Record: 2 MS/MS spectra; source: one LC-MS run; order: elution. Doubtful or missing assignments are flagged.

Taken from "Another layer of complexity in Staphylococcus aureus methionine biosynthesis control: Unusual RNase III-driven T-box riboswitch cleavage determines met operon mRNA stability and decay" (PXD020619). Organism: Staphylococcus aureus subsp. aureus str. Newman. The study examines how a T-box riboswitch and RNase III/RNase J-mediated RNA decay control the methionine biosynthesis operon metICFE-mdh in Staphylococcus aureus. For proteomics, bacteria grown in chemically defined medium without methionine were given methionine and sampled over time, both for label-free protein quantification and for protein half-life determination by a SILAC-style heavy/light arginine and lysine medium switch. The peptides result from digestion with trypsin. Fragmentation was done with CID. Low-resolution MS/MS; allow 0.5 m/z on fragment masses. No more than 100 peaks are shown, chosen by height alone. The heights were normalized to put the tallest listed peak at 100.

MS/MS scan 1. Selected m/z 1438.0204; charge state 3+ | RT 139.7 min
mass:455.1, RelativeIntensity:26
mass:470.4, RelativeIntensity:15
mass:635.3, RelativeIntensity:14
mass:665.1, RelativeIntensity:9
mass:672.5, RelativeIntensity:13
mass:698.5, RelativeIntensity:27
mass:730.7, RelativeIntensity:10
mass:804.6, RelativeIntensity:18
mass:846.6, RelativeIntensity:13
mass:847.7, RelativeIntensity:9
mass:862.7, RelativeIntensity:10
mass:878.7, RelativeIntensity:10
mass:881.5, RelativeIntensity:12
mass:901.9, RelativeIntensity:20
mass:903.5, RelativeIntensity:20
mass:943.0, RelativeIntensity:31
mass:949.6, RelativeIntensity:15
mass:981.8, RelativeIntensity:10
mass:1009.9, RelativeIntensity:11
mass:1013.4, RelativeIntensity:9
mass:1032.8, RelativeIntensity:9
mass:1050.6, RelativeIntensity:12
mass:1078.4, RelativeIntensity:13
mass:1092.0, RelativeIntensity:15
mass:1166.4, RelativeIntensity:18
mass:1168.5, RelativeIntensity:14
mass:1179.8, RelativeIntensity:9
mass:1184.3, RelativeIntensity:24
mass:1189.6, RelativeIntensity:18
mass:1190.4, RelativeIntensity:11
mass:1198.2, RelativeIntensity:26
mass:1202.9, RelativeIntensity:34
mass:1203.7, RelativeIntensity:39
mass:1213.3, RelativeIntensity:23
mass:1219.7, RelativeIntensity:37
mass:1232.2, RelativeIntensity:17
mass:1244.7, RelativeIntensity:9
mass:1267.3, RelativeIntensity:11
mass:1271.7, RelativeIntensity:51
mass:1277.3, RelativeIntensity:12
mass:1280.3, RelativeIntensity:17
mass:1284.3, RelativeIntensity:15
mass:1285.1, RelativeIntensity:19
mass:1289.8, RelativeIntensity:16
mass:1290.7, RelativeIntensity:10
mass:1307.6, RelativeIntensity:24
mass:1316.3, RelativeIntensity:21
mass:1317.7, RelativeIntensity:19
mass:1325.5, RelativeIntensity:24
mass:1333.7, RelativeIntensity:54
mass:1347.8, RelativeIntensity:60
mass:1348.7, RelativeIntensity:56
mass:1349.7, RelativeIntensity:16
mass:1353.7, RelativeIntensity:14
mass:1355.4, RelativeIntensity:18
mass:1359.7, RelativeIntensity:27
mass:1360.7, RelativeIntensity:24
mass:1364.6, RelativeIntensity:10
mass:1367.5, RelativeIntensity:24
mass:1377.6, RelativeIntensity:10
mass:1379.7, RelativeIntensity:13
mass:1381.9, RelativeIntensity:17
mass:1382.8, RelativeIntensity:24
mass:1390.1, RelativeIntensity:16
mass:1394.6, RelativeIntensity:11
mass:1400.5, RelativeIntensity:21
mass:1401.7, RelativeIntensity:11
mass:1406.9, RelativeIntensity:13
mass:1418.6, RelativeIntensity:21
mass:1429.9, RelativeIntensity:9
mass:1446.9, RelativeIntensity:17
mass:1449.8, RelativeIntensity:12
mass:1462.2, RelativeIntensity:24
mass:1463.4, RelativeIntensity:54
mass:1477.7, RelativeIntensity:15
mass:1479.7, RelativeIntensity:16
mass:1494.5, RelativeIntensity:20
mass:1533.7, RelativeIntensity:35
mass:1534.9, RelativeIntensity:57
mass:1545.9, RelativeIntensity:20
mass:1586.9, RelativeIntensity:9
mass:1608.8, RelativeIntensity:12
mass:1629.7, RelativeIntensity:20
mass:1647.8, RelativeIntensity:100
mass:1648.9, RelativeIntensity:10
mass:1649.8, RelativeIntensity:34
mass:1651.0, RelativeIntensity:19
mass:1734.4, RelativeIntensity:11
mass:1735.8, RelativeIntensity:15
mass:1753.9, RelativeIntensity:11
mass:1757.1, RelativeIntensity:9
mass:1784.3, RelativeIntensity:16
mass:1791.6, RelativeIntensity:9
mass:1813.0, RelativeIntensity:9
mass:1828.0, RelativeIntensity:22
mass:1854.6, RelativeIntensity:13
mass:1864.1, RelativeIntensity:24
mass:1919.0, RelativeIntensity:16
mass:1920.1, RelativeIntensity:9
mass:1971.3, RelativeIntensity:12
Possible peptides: {"SNSGTC[+57.0215]YNQRPIVAVGDVVEYNEILADGPSMELGEMALGR": "60%", "something else": "40%"}
Marked peaks: 846.6 -> y8, 1168.5 -> b10, 1203.7 -> b22-H2O++, 1277.3 -> b23++, 1347.8 -> y13, 1348.7 -> y13 isotope, 1382.8 -> y26++, 1390.1 -> b25++, 1418.6 -> y27++, 1477.7 -> b13, 1533.7 -> y15, 1629.7 -> y16-NH3 or b15-H2O, 1647.8 -> b15, 1648.9 -> b15 isotope, 1919.0 -> b18, 1920.1 -> b18 isotope

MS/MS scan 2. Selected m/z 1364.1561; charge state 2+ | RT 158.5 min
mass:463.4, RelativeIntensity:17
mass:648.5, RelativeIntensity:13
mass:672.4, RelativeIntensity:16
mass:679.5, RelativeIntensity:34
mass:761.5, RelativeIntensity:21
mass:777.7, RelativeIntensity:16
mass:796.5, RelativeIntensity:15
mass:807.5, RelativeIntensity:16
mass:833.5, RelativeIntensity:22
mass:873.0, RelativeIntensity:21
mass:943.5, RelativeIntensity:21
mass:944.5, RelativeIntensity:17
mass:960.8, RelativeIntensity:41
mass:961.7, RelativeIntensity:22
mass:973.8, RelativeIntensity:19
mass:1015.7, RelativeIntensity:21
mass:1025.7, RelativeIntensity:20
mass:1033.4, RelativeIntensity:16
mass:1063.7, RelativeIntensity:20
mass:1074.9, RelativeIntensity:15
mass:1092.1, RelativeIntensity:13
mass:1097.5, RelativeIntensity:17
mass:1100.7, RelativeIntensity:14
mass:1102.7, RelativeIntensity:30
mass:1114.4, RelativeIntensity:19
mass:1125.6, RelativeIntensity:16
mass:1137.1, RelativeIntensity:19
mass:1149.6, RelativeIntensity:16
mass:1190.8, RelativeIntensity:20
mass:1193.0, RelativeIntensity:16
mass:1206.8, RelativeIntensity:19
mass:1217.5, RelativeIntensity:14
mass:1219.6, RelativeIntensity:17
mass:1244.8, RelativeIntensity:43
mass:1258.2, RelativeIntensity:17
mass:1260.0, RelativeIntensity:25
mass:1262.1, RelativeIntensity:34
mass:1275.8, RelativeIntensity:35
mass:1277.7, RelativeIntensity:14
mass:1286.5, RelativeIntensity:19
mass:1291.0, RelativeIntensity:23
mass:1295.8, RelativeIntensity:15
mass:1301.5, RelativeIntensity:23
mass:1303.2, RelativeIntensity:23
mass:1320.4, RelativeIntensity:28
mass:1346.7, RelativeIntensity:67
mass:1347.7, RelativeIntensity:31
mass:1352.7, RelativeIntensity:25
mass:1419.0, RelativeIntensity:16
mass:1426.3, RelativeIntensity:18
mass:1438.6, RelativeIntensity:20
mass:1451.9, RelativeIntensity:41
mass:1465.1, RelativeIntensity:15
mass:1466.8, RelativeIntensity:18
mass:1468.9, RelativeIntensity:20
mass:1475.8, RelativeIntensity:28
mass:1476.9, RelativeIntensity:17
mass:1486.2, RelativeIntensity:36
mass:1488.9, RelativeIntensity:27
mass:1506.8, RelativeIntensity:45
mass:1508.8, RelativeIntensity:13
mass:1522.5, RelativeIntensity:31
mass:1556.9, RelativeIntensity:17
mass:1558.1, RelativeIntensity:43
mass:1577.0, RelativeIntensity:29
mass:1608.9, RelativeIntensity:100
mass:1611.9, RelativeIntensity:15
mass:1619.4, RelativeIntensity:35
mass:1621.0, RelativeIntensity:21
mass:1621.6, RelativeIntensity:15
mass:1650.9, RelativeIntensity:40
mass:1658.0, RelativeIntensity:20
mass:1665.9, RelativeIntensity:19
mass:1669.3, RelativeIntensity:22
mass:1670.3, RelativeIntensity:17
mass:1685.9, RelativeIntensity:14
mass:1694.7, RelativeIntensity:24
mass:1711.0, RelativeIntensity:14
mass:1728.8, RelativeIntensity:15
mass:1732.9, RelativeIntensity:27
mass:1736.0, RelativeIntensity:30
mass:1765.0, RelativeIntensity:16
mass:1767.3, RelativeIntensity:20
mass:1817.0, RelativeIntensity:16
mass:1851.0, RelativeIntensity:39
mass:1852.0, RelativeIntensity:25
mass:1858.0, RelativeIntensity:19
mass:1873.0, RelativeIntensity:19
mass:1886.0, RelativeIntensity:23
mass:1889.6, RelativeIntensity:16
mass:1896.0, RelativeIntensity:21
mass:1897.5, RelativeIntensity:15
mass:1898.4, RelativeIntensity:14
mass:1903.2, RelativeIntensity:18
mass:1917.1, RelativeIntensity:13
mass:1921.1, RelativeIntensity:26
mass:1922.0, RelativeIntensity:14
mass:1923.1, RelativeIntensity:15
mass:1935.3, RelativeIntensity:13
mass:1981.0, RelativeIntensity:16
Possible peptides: none found